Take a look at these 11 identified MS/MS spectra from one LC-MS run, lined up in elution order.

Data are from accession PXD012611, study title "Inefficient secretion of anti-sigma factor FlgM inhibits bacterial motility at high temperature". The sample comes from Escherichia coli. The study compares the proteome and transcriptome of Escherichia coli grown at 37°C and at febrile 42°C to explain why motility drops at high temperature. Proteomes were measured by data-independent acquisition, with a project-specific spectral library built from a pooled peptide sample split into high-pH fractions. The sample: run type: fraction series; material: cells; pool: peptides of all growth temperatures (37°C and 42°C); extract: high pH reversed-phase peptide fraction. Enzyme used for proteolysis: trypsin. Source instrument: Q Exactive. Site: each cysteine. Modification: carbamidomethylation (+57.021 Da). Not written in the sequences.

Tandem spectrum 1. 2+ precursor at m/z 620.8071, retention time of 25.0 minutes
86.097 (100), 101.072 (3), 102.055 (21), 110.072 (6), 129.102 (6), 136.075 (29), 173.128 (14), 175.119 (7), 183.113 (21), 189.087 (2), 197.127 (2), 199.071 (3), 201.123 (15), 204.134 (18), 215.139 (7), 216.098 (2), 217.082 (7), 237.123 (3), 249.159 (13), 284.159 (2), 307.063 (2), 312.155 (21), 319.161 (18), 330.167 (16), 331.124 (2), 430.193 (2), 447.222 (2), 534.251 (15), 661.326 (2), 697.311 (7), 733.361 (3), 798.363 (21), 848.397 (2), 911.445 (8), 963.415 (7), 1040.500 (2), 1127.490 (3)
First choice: LSEITYSQN(deam)GK - 99%
Formula: C53H85N13O21
Monoisotopic mass: 1239.5983 Da
Peak identities: Imm-L/I 86.097 | Imm-Q 101.072 | Imm-E 102.055 | y1-H2O 129.102 | Imm-Y 136.075 | a2 173.128 | b2-H2O 183.113 | internal-SE-CO 189.087 | internal-IT-H2O 197.127 | internal-SE-H2O 199.071 | b2 201.123 | y2 204.134 | internal-IT 215.139 | internal-SQ 216.098 | internal-SE 217.082 | b3-H2O 312.155 | y3 319.161 | b3 330.167 | internal-SQN(deam) 331.124 | y4-NH3 430.193 | y4 447.222 | y5 534.251 | y6 697.311 | y7 798.363 | y8 911.445 | y9 1040.500

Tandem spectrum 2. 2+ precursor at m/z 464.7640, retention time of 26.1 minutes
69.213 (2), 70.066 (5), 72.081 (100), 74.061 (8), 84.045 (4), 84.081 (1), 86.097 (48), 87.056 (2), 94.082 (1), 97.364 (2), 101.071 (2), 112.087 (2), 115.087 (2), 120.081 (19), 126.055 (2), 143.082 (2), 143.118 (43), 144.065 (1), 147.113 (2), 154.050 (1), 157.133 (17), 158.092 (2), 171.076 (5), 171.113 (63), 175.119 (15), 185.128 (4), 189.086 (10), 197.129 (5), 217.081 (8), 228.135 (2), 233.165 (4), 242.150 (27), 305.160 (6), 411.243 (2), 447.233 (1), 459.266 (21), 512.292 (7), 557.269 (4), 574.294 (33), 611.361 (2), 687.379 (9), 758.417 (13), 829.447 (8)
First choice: VAALN(deam)GLNR - 98%
Formula: C39H69N13O13
Monoisotopic mass: 927.5138 Da
Peak identities: Imm-V 72.081 | Imm-L/I 86.097 | Imm-N 87.056 | Imm-R-NH3 112.087 | internal-AA-CO 115.087 | internal-AA 143.082 | a2 143.118 | internal-AL-CO 157.133 | y1-NH3 158.092 | b2 171.113 | y1 175.119 | internal-AL 185.128 | internal-LN 228.135 | b3 242.150 | y4 459.266 | y5-NH3 557.269 | y5 574.294 | y6 687.379 | y7 758.417 | y8 829.447

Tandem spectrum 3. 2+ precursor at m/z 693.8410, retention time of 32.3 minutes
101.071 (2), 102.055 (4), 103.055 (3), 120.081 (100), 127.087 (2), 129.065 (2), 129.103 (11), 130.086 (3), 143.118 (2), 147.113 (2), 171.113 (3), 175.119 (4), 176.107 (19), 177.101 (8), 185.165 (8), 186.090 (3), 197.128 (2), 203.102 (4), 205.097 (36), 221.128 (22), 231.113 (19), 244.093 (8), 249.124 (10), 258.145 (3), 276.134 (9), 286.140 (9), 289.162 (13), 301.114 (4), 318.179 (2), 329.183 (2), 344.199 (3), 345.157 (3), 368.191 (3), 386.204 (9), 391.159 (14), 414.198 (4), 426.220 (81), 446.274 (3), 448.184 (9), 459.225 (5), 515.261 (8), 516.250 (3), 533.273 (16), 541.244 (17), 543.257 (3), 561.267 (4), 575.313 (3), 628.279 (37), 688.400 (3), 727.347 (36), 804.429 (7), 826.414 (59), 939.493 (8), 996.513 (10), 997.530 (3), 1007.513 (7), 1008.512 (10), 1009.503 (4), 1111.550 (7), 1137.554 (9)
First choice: FGADGIVVSN(deam)HGGR - 99%
Formula: C59H91N19O20
Monoisotopic mass: 1385.6688 Da
Peak identities: internal-GA-CO 101.071 | Imm-F 120.081 | internal-GA 129.065 | internal-GI-CO 143.118 | internal-GI 171.113 | y1 175.119 | a2 177.101 | b2 205.097 | internal-GAD 244.093 | b3 276.134 | internal-DGI 286.140 | y3 289.162 | internal-GADG 301.114 | b4 391.159 | y4 426.220 | b5 448.184 | a6 533.273 | y5 541.244 | b6-H2O 543.257 | b6 561.267 | y6 628.279 | y7 727.347 | y8 826.414 | y9 939.493 | y10 996.513 | y11 1111.550

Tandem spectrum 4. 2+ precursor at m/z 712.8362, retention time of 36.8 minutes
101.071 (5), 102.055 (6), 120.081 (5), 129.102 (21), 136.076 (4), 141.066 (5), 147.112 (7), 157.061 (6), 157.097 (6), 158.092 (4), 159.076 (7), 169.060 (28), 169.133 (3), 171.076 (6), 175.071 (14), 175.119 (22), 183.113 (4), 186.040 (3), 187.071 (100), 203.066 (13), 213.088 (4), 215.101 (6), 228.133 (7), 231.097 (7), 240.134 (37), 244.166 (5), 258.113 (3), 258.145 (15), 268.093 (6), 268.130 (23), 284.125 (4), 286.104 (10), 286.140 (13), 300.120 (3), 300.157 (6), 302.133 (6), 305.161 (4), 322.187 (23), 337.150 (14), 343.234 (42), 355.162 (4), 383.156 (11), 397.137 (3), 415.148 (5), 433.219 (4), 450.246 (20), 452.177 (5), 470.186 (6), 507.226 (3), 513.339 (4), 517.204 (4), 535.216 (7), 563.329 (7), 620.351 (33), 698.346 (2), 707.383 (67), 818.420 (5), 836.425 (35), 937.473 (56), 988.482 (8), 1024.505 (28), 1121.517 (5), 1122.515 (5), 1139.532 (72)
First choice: EGVN(deam)STESGLQFR - 99%
Formula: C59H93N17O24
Monoisotopic mass: 1423.6579 Da
Peak identities: Imm-Q 101.071 | a1 102.055 | Imm-F 120.081 | internal-GV-CO 129.102 | internal-GV 157.097 | y1-NH3 158.092 | a2 159.076 | b2-H2O 169.060 | internal-N(deam)S-CO 175.071 | y1 175.119 | b2 187.071 | internal-N(deam)S 203.066 | internal-TE-H2O 213.088 | internal-VN(deam) 215.101 | internal-TE 231.097 | a3 258.145 | b3-H2O 268.130 | internal-VN(deam)S-H2O 284.125 | b3 286.140 | internal-VN(deam)S 302.133 | y2-NH3 305.161 | y2 322.187 | b4-H2O 383.156 | y3-NH3 433.219 | y3 450.246 | b5-H2O 470.186 | y4 563.329 | y5 620.351 | y6 707.383 | y7-H2O 818.420 | y7 836.425 | y8 937.473 | y9 1024.505 | y10-H2O 1121.517 | y10-NH3 1122.515 | y10 1139.532

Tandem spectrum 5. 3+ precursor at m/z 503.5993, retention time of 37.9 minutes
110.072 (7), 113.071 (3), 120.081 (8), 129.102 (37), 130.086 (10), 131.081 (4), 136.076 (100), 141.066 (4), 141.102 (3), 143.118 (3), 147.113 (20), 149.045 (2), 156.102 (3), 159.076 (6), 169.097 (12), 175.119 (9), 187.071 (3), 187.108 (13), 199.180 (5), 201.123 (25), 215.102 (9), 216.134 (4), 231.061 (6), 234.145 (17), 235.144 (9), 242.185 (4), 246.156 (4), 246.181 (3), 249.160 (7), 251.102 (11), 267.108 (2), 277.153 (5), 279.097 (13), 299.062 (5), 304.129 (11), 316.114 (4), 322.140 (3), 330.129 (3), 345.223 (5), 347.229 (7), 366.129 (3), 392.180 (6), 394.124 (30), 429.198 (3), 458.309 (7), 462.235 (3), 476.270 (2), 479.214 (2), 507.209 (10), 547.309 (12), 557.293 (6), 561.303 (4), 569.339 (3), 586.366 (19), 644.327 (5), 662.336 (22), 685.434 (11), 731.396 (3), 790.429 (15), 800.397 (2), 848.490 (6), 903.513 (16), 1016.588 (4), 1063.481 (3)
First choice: VDDYIIKN(deam)AELSK - 99%
Formula: C67H109N15O24
Monoisotopic mass: 1507.7770 Da
Peak identities: y1-H2O 129.102 | y1-NH3 130.086 | Imm-Y 136.076 | y1 147.113 | internal-N(deam)A-CO 159.076 | internal-N(deam)A 187.071 | a2 187.108 | internal-LS 201.123 | b2 215.102 | y2-H2O 216.134 | internal-DD 231.061 | y2 234.145 | internal-IK 242.185 | internal-YI-CO 249.160 | internal-DY-CO 251.102 | internal-YI 277.153 | internal-DY 279.097 | internal-N(deam)AE 316.114 | b3 330.129 | y3 347.229 | internal-DYI 392.180 | internal-DDY 394.124 | internal-N(deam)AEL 429.198 | y4 476.270 | internal-DDYI 507.209 | y5 547.309 | y6-H2O 644.327 | y6 662.336 | y7 790.429 | y8 903.513

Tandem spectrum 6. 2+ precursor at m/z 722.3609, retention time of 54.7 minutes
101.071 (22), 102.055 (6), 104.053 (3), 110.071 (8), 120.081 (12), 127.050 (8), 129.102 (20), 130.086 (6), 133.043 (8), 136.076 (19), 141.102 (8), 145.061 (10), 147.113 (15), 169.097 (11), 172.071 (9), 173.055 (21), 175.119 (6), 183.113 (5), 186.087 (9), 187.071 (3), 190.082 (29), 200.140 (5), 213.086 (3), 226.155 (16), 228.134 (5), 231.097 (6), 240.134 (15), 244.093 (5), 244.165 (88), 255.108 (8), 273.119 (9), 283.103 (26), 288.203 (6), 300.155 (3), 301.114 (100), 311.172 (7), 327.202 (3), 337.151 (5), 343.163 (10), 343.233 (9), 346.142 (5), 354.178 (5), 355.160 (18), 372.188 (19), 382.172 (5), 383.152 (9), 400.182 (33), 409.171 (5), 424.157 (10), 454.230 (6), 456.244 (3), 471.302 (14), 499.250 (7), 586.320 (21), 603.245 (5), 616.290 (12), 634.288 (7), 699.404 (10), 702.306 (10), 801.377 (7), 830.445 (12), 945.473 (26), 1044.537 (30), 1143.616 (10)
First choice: N(deam)GQVVDMLN(deam)GAVPK - 98%
Formula: C61H102N16O22S
Monoisotopic mass: 1442.7075 Da
Peak identities: Imm-Q 101.071 | Imm-M 104.053 | y1-H2O 129.102 | y1-NH3 130.086 | a2 145.061 | y1 147.113 | b2 173.055 | internal-GQ 186.087 | internal-QV-CO 200.140 | y2-H2O 226.155 | internal-QV 228.134 | internal-N(deam)GA 244.093 | y2 244.165 | a3 273.119 | b3-H2O 283.103 | b3 301.114 | internal-QVV 327.202 | internal-N(deam)GAV 343.163 | y3 343.233 | internal-VDM 346.142 | a4 372.188 | b4-H2O 382.172 | b4-NH3 383.152 | b4 400.182 | b5 499.250 | y6 586.320 | y7 699.404 | y8 830.445 | y9 945.473 | y10 1044.537 | y11 1143.616

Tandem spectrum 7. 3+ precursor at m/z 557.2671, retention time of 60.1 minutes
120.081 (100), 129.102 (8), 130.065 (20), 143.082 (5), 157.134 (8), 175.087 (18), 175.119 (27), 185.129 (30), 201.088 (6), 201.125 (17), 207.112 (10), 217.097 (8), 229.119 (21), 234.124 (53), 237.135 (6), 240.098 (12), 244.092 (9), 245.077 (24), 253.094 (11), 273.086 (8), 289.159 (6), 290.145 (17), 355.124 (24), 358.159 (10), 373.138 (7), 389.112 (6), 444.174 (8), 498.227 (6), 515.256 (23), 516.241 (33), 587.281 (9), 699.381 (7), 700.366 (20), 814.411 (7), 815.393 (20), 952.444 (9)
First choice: NFDEIVHDLAPEN(deam)R - 95%
Formula: C72H108N20O26
Monoisotopic mass: 1668.7744 Da
Peak identities: Imm-F 120.081 | internal-LA-CO 157.134 | y1 175.119 | internal-LA 185.129 | internal-DL-CO 201.125 | internal-DL 229.119 | a2 234.124 | internal-VH 237.135 | internal-DE 245.077 | internal-HD 253.094 | y2 290.145 | internal-DEI 358.159 | y4-H2O 498.227 | y4 516.241 | y5 587.281 | y6 700.366 | y7 815.393 | y8 952.444

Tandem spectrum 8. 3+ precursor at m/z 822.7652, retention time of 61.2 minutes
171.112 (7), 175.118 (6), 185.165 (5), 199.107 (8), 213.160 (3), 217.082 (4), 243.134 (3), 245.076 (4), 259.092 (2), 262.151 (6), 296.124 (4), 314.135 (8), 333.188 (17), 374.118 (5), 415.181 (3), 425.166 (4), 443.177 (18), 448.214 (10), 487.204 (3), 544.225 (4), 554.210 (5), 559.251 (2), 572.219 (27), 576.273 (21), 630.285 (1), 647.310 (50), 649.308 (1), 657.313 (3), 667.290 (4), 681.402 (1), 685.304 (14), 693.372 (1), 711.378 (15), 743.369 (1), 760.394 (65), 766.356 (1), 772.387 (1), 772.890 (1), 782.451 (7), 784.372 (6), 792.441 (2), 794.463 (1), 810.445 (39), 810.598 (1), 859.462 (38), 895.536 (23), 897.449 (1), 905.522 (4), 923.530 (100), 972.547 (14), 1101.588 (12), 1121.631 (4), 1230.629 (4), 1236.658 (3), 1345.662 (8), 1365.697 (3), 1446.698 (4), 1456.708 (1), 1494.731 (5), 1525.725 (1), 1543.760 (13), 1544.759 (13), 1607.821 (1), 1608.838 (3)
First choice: EGTRPAVVIPTN(deam)EELVIAQDASR - 99%
Formula: C105H176N30O38
Monoisotopic mass: 2465.2762 Da
Peak identities: internal-AV 171.112 | y1 175.118 | internal-VI-CO 185.165 | internal-PT 199.107 | internal-VI 213.160 | internal-TN(deam) 217.082 | internal-EL 243.134 | internal-N(deam)E 245.076 | internal-EE 259.092 | y2 262.151 | internal-PTN(deam)-H2O 296.124 | internal-PTN(deam) 314.135 | y3 333.188 | internal-N(deam)EE 374.118 | internal-PTN(deam)E 443.177 | y4 448.214 | internal-N(deam)EEL 487.204 | y5-NH3 559.251 | internal-PTN(deam)EE 572.219 | y5 576.273 | y6-NH3 630.285 | y6 647.310 | internal-PTN(deam)EEL 685.304 | b7-H2O 693.372 | b7 711.378 | y7-NH3 743.369 | y7 760.394 | y14++ 772.387 | y14++ isotope 772.890 | a8 782.451 | b8-H2O 792.441 | b8 810.445 | y8 859.462 | a9 895.536 | b9-H2O 905.522 | b9 923.530 | y9 972.547 | y10 1101.588 | b11 1121.631 | y11 1230.629 | b12 1236.658 | y12 1345.662 | b13 1365.697 | y13 1446.698 | b14 1494.731 | y14 1543.760 | y14 isotope 1544.759 | b15 1607.821

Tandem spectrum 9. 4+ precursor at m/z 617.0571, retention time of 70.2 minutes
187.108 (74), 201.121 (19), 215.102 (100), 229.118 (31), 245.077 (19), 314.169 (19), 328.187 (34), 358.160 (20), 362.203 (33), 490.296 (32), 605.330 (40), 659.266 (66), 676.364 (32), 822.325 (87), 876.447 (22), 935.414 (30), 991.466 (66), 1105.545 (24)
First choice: KDEDGNYLVDVILDEAAN(deam)KGTGK - 90%
Formula: C105H169N27O41
Monoisotopic mass: 2464.1969 Da
Peak identities: y2-NH3 187.108 | internal-VD 215.102 | internal-LD 229.118 | internal-DE 245.077 | internal-VDV 314.169 | internal-LVD 328.187 | internal-LDE 358.160 | y4 362.203 | y5 490.296 | y6 605.330 | b6 659.266 | y7 676.364 | b7 822.325 | y9 876.447 | b8 935.414 | y10 991.466

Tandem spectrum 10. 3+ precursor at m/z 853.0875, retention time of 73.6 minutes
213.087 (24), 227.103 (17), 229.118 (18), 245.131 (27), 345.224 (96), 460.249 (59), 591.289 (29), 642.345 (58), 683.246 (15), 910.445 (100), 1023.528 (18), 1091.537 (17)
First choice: ADVDKLPIPDPEDELGYVMN(deam)AVR - 90%
Formula: C112H177N27O39S
Monoisotopic mass: 2556.2418 Da
Peak identities: internal-PD 213.087 | internal-PE 227.103 | y3 345.224 | y4 460.249 | y5 591.289 | b6 642.345 | internal-PDPEDE 683.246 | y8 910.445 | y9 1023.528

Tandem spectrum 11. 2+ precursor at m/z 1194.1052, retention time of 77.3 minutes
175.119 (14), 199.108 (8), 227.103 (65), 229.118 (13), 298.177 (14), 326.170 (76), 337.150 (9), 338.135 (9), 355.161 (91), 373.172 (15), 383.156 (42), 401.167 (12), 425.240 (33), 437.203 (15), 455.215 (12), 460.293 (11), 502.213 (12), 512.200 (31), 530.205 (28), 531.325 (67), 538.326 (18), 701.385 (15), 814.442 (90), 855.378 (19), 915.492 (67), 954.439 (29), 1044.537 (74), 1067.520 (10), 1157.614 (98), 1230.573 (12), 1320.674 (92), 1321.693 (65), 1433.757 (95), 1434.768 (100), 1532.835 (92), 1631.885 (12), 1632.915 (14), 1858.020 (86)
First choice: EN(deam)GVEPEVVLYLETPADAATLR - 95%
Formula: C105H167N25O38
Monoisotopic mass: 2386.1904 Da
Peak identities: y1 175.119 | internal-TP 199.108 | internal-EP 227.103 | internal-VE 229.118 | internal-VEP 326.170 | internal-PADA 355.161 | a4 373.172 | b4-H2O 383.156 | b4 401.167 | internal-PEVV 425.240 | internal-VEPE 455.215 | y4 460.293 | a5 502.213 | b5-H2O 512.200 | b5 530.205 | y5 531.325 | internal-PEVVL 538.326 | internal-PEVVLY 701.385 | y8 814.442 | b8 855.378 | y9 915.492 | b9 954.439 | y10 1044.537 | b10 1067.520 | y11 1157.614 | b11 1230.573 | y12 1320.674 | y13 1433.757 | y13 isotope 1434.768 | y14 1532.835 | y15 1631.885 | y17 1858.020